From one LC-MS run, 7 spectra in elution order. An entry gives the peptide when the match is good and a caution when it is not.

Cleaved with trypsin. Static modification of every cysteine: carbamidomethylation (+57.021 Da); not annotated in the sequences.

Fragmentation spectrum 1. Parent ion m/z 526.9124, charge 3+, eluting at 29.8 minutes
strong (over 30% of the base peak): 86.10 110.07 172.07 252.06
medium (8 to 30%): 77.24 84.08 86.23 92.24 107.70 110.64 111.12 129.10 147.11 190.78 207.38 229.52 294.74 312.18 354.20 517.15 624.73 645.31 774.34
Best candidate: unknown

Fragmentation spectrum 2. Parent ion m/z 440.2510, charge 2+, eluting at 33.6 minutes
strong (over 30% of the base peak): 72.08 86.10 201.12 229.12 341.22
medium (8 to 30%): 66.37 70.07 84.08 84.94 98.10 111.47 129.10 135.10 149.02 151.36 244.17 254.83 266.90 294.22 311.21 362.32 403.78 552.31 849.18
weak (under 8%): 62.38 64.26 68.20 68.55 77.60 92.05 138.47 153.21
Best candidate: DLVPNPPK
ID confidence: low, 50%
Competing matches: something unlisted [low, 50%]
Fragment matches: {"y2": 244.17, "y3": 341.22, "y5": 552.31, "b2": 229.12, "y1-H2O": 129.10, "a2": 201.12, "imm(P)": 70.07, "imm(V)": 72.08, "imm(K-NH3)": 84.08, "imm(L/I)": 86.10}

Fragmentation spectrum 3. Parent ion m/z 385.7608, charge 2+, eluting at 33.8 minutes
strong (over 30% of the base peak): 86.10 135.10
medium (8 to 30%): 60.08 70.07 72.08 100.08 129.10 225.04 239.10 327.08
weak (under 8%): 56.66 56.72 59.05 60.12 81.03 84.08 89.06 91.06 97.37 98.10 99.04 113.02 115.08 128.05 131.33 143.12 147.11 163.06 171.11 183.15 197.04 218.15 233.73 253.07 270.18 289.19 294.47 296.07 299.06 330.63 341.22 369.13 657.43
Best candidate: IGVLVAAK
ID confidence: fairly high, 85%
Competing matches: something unlisted [very low, 15%]
Mods: none
Theoretical neutral mass: 769.5062 Da
Explained intensity: 46%
Order not fixed by the main ion series: L4-V5
Fragment matches: {"y1": 147.11, "y2": 218.15, "y3": 289.19, "y7": 657.43, "b2": 171.11, "b3": 270.18, "y1-H2O": 129.10, "a2": 143.12, "imm(V)": 72.08, "imm(K-NH3)": 84.08, "imm(L/I)": 86.10}

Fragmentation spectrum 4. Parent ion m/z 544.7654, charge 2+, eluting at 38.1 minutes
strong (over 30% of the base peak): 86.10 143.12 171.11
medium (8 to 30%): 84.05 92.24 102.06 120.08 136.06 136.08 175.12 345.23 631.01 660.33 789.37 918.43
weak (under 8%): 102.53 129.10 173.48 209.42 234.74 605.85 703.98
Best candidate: GLEEDAEGLR
ID confidence: fairly high, 90%
Mods: none
Theoretical neutral mass: 1087.5146 Da
Explained intensity: 72%
Order not fixed by the main ion series: G1-L2, D5-E7, G8-L9
Fragment matches: {"y1": 175.12, "y3": 345.23, "y6": 660.33, "y7": 789.37, "b2": 171.11, "a2": 143.12, "imm(E-H2O)": 84.05, "imm(L/I)": 86.10, "imm(E)": 102.06}

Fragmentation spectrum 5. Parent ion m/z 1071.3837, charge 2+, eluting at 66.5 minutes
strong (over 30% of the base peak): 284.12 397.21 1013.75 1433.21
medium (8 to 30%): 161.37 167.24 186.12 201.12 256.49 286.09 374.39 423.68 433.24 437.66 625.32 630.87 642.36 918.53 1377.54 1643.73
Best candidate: no reliable match

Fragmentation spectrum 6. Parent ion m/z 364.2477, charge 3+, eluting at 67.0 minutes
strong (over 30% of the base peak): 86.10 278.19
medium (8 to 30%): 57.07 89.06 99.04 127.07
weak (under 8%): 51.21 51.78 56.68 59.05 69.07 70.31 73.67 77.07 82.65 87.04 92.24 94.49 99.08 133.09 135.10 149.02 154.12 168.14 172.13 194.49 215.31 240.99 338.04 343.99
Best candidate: no peptide assigned

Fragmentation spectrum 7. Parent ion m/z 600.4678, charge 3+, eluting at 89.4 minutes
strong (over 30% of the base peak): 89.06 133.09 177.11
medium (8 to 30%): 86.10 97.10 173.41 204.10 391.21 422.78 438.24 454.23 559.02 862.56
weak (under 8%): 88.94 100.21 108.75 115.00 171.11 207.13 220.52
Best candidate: no peptide assigned